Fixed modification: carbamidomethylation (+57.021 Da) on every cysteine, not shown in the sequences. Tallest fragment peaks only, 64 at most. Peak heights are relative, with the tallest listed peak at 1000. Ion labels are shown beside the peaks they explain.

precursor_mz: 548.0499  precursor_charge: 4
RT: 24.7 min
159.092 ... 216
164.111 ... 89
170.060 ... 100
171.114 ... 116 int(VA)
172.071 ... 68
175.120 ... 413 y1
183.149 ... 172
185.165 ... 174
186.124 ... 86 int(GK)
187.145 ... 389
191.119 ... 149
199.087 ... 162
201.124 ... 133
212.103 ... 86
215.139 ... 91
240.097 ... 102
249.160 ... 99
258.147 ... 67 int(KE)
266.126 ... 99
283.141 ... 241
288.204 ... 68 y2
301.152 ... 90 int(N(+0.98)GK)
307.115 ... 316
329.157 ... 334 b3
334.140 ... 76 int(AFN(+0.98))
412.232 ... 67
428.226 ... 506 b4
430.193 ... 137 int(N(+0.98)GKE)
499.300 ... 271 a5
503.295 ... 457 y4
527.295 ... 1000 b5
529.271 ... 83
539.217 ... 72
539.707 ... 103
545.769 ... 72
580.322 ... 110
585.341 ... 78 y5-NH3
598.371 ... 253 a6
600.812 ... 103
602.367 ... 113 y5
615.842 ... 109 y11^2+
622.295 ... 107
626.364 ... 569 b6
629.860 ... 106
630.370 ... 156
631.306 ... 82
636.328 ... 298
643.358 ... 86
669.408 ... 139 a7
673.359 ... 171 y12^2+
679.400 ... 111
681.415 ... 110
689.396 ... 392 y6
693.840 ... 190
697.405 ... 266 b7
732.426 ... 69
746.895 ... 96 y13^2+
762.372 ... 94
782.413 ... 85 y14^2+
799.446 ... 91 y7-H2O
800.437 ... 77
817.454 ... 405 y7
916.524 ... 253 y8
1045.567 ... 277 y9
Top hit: RGDVVVAFN(+0.98)GKEVQSVSQLR
Posterior probability: 99%
Mods: deamidation on N9; Elemental formula: C94H157N29O31; Calculated monoisotopic mass: 2188.1600 Da; Error: +4.8 ppm; Explained intensity: 59%; Cleavages seen: 15 of 19; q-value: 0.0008; From protein: Putative periplasmic serine endoprotease DegP-like (htrA, A0A0K2GGK4); Protein positions: 333-352; Organism: Nitrospira moscoviensis; Observed mass: 2188.170 Da

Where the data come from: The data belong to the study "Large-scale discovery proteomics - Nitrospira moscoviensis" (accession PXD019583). The origin of the sample is Nitrospira moscoviensis. Conditions of this sample: strain: M-1; genome: NZ_CP011801.1; material: cells; medium: NOB mineral salts medium with nitrite; setting: membrane bioreactor, steady state; extract: membrane protein fraction (DDM solubilised). Peptides were produced with trypsin as the protease. The data come from Q Exactive.